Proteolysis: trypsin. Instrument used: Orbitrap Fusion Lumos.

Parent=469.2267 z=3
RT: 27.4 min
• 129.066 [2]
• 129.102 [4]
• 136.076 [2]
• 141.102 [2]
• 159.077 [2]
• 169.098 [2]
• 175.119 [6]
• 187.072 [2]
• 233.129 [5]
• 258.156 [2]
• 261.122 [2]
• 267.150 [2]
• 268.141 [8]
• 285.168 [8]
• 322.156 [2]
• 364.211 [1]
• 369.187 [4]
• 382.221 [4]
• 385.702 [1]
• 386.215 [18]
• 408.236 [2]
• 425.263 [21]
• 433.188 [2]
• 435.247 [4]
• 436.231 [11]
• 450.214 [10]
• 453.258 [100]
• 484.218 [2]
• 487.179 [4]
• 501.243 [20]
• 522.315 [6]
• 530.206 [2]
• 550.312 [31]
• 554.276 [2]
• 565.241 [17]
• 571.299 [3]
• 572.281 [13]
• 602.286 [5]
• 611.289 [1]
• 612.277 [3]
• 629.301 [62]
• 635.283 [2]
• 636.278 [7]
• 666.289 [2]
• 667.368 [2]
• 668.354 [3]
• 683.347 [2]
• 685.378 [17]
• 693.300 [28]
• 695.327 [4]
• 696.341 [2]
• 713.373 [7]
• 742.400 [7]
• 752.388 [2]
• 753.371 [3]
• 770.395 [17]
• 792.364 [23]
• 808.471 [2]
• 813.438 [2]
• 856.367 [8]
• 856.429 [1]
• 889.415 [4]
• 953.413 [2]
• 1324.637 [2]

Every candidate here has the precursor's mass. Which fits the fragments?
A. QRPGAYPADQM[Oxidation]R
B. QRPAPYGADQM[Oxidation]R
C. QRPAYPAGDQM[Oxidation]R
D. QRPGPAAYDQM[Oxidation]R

B, that is, QRPAPYGADQM[Oxidation]R. b and y ions with a match: 10 for A, 15 for B, 10 for C and 7 for D.

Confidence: 0.99
Matched peaks: 175.119: y1; 322.156: y2; 450.214: y3; 565.241: y4; 636.278: y5; 693.300: y6; 856.367: y7; 953.413: y8; 285.168: b2; 382.221: b3; 453.258: b4; 550.312: b5; 713.373: b6; 770.395: b7; 385.702: b7^2+; 258.156: y2-CH4SO; 386.215: y3-CH4SO; 433.188: y3-NH3; 501.243: y4-CH4SO; 572.281: y5-CH4SO; 629.301: y6-CH4SO; 792.364: y7-CH4SO; 889.415: y8-CH4SO; 268.141: b2-NH3; 364.211: b3-H2O; 435.247: b4-H2O; 436.231: b4-NH3; 696.341: b6-NH3; 752.388: b7-H2O; 753.371: b7-NH3; 425.263: a4; 522.315: a5; 685.378: a6; 742.400: a7; 129.066: internal-GA; 141.102: internal-PA-CO; 159.077: internal-AD-CO; 169.098: internal-PA; 187.072: internal-AD; 233.129: internal-PY-CO; 261.122: internal-PY; 136.076: Imm-Y